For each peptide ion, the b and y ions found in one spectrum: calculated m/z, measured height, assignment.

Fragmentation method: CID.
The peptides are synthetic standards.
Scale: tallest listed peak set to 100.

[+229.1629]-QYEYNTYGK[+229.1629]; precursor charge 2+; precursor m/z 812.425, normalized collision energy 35
```text
358.229 : 50 b1
376.276 : 15 y1
433.297 : 49 y2
521.292 : 31 b2
596.361 : 47 y3
633.814 : 1 y8^2
650.335 : 100 b3
697.408 : 44 y4
927.441 : 28 b5
974.514 : 82 y6
1028.489 : 22 b6
1103.557 : 41 y7
1191.552 : 22 b7
1248.573 : 18 b8
1266.620 : 83 y8
```

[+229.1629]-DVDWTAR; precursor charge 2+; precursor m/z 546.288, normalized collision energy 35
```text
175.119 : 5 y1
345.197 : 11 b1
444.266 : 5 b2
533.283 : 100 y4
559.292 : 99 b3
648.310 : 2 y5
745.372 : 6 b4
747.378 : 10 y6
846.419 : 9 b5
917.457 : 10 b6
```

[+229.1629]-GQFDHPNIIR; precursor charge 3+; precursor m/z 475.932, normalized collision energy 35
```text
175.119 : 6 y1
287.192 : 2 b1
288.203 : 5 y2
306.695 : 53 y5^2
375.224 : 23 y6^2
401.287 : 11 y3
407.706 : 51 b5^2
415.250 : 11 b2
432.738 : 17 y7^2
506.272 : 2 y8^2
513.254 : 10 b7^2
515.330 : 16 y4
562.319 : 9 b3
569.796 : 10 b8^2
570.301 : 9 y9^2
612.383 : 100 y5
626.338 : 11 b9^2
677.346 : 57 b4
749.442 : 3 y6
814.405 : 19 b5
```